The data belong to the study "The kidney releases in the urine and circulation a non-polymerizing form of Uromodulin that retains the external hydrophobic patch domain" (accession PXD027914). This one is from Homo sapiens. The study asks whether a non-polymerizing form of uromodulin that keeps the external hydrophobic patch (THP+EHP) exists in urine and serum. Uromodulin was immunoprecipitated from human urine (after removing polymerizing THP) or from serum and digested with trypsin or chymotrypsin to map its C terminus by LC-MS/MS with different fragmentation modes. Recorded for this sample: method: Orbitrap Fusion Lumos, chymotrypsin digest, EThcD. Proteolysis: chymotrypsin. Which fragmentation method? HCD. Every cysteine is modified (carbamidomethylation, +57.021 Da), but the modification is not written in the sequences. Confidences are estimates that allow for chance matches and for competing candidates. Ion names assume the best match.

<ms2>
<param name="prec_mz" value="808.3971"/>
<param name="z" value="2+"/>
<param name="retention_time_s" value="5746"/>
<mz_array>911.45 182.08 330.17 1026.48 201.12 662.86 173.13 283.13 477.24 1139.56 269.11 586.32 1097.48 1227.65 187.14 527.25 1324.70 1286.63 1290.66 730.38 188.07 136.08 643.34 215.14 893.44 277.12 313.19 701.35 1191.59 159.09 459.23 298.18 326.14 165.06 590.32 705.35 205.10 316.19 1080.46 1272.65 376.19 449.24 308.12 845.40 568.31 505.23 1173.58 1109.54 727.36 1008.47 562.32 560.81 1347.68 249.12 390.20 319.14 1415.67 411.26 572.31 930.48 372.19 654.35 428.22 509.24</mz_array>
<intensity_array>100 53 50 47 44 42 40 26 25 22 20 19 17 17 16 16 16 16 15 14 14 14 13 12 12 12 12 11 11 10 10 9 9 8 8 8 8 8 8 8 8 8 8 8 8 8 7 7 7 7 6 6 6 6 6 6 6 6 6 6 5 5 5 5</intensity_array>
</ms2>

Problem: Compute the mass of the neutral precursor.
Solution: The m/z less the proton mass (1.00728), all multiplied by 2, is 1614.780 Da.

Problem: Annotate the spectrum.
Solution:
182.08  y1 +Y
269.11  y2 +S
326.14  y3 +G
727.36  y7
911.45  y9 +PS
1026.48  y10 +D
1139.56  y11 +L
1286.63  y12 +F
1415.67  y13 +E
201.12  b2 +SL
330.17  b3 +E
477.24  b4 +F
590.32  b5 +L
705.35  b6 +D
1191.59  b11
1290.66  b12 +V
1347.68  b13 +G
308.12  y3-H2O
893.44  y9-H2O
1008.47  y10-H2O
505.23  y10-NH3²⁺
459.23  b4-H2O
572.31  b5-H2O
1173.58  b11-H2O
1272.65  b12-H2O
173.13  a2
449.24  a4
562.32  a5
249.12  int EF-CO
277.12  int EF
313.19  int PSK
372.19  int LEF-H2O
376.19  int FLD
390.20  int LEF
428.22  int DPSK
586.32  int PSKSSV
136.08  imm. Y

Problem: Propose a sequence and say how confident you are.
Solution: SLEFLDPSKSSVGSY
How sure: 0.99

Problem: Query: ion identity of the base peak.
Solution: The signal at m/z 911.45 corresponds to y9, namely the last 9 residues (PSKSSVGSY), charge 1+.

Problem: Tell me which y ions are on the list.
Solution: y1, y2, y3, y7, y9, y10, y11, y12 and y13.